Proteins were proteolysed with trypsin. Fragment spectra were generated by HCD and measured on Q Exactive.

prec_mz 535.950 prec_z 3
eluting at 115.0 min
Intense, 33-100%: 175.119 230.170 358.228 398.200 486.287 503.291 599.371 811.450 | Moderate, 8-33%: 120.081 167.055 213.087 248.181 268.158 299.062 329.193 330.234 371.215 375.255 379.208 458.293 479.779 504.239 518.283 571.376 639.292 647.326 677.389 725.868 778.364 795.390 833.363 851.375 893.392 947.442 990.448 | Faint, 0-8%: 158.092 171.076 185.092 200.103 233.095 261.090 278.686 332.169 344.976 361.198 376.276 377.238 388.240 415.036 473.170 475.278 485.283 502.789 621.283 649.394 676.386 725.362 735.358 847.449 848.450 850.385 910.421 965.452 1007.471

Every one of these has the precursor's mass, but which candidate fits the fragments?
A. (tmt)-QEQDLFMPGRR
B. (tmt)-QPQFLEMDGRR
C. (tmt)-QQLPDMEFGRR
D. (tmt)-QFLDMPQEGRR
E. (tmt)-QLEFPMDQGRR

The answer is C.

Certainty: confident
Fragment matches: 120.081 = immonium F, 158.092 = y1-NH3, 175.119 = y1, 185.092 = internal PD-CO, 213.087 = internal PD, 230.170 = cleaved tag, 233.095 = internal ME-CO, 261.090 = internal ME, 268.158 = y4^2, 330.234 = a1, 358.228 = b1, 361.198 = internal FGR, 371.215 = y3-NH3, 388.240 = y3, 398.200 = y6^2, 458.293 = a2, 473.170 = internal PDME, 486.287 = b2, 504.239 = y8^2, 518.283 = y4-NH3, 571.376 = a3, 599.371 = b3, 647.326 = y5-NH3, 778.364 = y6-NH3, 795.390 = y6, 811.450 = b5, 893.392 = y7-NH3, 910.421 = y7, 990.448 = y8-NH3, 1007.471 = y8